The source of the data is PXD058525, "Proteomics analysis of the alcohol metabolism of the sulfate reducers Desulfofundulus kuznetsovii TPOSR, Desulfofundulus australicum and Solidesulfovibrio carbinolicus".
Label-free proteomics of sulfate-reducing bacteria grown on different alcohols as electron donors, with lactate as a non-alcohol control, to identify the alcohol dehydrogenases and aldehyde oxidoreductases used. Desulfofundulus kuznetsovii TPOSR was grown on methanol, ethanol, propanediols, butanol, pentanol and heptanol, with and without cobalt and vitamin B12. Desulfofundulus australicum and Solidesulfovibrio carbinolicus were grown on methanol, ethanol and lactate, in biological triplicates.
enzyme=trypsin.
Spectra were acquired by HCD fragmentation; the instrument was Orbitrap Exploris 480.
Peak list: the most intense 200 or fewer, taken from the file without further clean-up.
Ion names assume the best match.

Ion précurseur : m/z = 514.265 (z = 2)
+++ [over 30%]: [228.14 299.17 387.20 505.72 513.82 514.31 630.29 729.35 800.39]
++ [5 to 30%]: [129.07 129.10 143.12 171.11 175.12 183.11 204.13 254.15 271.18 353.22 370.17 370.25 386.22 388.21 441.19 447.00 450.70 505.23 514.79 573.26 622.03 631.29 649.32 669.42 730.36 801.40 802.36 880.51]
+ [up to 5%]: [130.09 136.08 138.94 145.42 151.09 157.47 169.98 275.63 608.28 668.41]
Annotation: y1 +R = 175.12, y3 +PD = 387.20, y5 +AD = 573.26, y6 +G = 630.29, y7 +V = 729.35, y8 +A = 800.39, b2 +GA = 129.07, b3 +V = 228.14, b4 +A = 299.17, y3-NH3 = 370.17, a4 = 271.18, internal-AV-CO = 143.12, internal-AV = 171.11, y3 iso1 = 388.21, y6 iso1 = 631.29, y7 iso1 = 730.36, y8 iso1 = 801.40
Likeliest peptide: GAVAVGADPDR, 99%
Molecular formula: C42H70N14O16; Calculated monoisotopic mass: 1026.5094 Da; Intensity explained: 54%; Backbone bonds with an ion: 7 of 10; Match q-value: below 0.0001; Neutral mass: 1026.515 Da; Order taken from the database: G1-A2, A7-D8, P9-D10